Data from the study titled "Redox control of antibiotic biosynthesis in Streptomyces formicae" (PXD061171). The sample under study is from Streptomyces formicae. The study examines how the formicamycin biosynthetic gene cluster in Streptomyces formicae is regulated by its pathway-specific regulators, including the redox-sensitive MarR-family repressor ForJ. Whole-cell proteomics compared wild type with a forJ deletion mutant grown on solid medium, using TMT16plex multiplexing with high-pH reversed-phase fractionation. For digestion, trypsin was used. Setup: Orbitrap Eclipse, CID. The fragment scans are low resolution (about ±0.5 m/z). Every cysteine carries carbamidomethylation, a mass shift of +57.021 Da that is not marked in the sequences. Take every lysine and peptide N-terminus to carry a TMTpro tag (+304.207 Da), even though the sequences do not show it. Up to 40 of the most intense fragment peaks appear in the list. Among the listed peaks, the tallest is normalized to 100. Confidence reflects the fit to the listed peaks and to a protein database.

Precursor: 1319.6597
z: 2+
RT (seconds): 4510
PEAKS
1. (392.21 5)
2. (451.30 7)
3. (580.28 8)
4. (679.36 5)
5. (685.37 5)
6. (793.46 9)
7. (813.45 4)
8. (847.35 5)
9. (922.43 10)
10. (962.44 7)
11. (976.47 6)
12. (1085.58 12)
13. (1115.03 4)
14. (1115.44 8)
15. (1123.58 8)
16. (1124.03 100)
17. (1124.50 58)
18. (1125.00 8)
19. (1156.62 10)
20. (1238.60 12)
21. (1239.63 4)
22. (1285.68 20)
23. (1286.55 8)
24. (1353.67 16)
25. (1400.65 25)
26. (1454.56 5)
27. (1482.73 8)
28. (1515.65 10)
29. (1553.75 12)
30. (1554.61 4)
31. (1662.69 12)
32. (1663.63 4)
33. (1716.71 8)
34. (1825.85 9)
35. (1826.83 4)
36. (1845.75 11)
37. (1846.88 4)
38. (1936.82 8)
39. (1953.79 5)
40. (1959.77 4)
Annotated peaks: y1 +K (451.30); y2 +E (580.28); y3 +V (679.36); y4 +N (793.46); y5 +E (922.43); y6 +Y (1085.58); y7 +A (1156.62); y8 +E (1285.68); y9 +D (1400.65); y10 +D (1515.65); y11 +F (1662.69); y12 +Y (1825.85); y13 +Q (1953.79); y16++ +PPV (1124.03); b1 +S (392.21); b4 +PPV (685.37); b5 +Q (813.45); b6 +Y (976.47); b7 +F (1123.58); b8 +D (1238.60); b9 +D (1353.67); b10 +E (1482.73); b11 +A (1553.75); b12 +Y (1716.71); b13 +E (1845.75); b14 +N (1959.77); y13-NH3 (1936.82); y16-H2O++ (1115.03); b8 13C (1239.63); y8 13C (1286.55); b11 13C (1554.61); y11 13C (1663.63); y12 13C (1826.83); b13 13C (1846.88)
Candidate sequences:
* SPPVQYFDDEAYENVEK, probability 0.99
Formula: C107[13C]14H178N22[15N]4O39
Matched intensity: 81%
Cleavages seen: 14 of 16
Neutral mass: 2637.305 Da
Residues whose order the peaks leave open: P2-V4